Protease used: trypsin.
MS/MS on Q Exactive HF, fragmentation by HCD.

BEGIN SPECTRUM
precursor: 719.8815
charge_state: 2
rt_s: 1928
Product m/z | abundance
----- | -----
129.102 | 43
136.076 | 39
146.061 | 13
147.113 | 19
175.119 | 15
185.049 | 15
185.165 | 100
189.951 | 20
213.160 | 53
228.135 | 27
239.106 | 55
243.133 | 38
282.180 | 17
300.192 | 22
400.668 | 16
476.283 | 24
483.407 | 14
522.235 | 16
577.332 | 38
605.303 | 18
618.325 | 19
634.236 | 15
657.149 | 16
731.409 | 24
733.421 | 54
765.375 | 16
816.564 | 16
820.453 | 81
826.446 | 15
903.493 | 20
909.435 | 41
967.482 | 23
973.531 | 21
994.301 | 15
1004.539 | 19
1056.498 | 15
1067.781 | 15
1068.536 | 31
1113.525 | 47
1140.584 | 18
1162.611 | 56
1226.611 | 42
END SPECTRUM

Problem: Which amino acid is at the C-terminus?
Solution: Arginine (R)

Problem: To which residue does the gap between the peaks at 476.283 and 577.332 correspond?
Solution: That is a gap of 101.049, so it matches threonine (T) (residue mass 101.048).

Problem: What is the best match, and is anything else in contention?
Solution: LVSATM(+15.99)SGVTTSLR (confident, 99%)

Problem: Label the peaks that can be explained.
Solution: 185.17: a2 | 820.45: y8 | 1162.61: y12-CH4SO | 733.42: y7 | 213.16: b2 | 1226.61: y12 | 577.33: y5 | 1068.54: y10 | 476.28: y4 | 967.48: y9 | 300.19: b3 | 903.49: y9-CH4SO | 1004.54: y10-CH4SO | 282.18: b3-H2O | 175.12: y1

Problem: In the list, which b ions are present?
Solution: b2 and b3.

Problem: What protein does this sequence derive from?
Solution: Tubulin beta-3 chain (TUBB3, Q13509), residues 228 to 241; it is shared, with other genes numbering 1.

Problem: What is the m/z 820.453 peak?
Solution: The signal at m/z 820.453 is annotated y8: the last 8 residues (SGVTTSLR), charge 1+.